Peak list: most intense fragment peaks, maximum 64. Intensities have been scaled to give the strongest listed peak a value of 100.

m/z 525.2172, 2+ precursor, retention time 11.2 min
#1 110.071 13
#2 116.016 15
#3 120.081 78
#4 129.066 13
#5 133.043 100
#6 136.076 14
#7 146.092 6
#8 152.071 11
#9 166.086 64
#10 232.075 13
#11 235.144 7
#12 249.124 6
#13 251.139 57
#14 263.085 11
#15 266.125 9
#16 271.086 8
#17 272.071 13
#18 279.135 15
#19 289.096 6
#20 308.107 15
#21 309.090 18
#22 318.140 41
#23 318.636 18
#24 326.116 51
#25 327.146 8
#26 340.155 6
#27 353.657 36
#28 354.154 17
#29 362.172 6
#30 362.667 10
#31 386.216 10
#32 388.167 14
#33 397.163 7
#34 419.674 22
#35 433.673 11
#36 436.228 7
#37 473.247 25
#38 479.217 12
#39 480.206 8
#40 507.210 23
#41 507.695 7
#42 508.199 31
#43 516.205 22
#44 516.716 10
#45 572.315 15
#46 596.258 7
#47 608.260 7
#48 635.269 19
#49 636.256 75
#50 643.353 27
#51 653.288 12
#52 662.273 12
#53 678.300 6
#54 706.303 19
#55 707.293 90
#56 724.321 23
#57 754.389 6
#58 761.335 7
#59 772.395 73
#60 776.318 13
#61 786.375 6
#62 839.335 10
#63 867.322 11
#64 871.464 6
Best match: QC(cam)VHQAC(cam)F, 95%
Theoretical neutral mass: 1048.4219 Da
Matched intensity: 66%
Bonds covered: 5 of 7
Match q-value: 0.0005
Source protein: Microfibril associated protein 5 (Mfap5, A0A0G2K9S8)
Taxon: Rattus norvegicus
Observed mass: 1048.420 Da
Specificity: one end was not made by the enzyme
Order taken from the database: Q1-C2, H4-Q5
Fragment ions:
imm. H	110.071
imm. F	120.081
imm. C(cam)	133.043
y1	166.086
int AC(cam)	232.075
int HQ	266.125
b2-H2O	271.086
b2-NH3	272.071
b2	289.096
y2-H2O	308.107
b5-H2O++	318.140
b5-NH3++	318.636
y2	326.116
b5++	327.146
b6-H2O++	353.657
b6-NH3++	354.154
b6++	362.667
b3	388.167
int C(cam)VH	397.163
b7-H2O++	433.673
int VHQA	436.228
b4-H2O	507.210
b4-NH3	508.199
precursor-H2O++	516.205
b5-H2O	635.269
b5-NH3	636.256
b5	653.288
y5	662.273
b6-H2O	706.303
b6-NH3	707.293
b6	724.321
y6	761.335
b7-NH3	867.322

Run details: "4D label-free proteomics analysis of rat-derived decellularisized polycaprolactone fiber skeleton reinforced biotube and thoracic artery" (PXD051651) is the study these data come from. Derived from Rattus norvegicus. Sample details: material: decellularized polycaprolactone fiber reinforced biotube. The protease used was trypsin. Instrument: Orbitrap Fusion, HCD.